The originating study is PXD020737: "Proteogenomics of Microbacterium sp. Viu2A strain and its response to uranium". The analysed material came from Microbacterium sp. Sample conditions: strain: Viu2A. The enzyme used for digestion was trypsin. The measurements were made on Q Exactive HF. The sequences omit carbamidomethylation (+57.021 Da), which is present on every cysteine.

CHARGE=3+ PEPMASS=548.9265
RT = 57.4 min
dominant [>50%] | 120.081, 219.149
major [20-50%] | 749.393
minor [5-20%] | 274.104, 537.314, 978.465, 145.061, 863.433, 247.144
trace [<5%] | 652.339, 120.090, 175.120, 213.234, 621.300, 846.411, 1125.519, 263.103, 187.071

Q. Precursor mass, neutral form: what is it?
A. In daltons, 1643.758, from (m/z − 1.00728) × 3.

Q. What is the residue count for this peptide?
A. 14 residues long.

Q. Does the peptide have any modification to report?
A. No reportable modification.

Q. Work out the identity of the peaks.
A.
mz,ion
120.081,imm(F)
145.061,int(SG)
187.071,int(GE)
219.149,a2
247.144,b2
263.103,int(FD)
274.104,int(SGE)
537.314,y4
652.339,y5
749.393,y6
846.411,y7-NH3
863.433,y7
978.465,y8
1125.519,y9

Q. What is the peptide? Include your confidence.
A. FVSGEFDNPDSFRK (prob. 0.99)

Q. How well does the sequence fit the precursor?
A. Against the calculated m/z of 548.9266, the error is -0.2 ppm.

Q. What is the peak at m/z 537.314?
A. The ion observed at m/z 537.314 is y4. It represents the last 4 residues (SFRK), charge 1+.

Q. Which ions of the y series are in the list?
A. y4, y5, y6, y7, y8 and y9.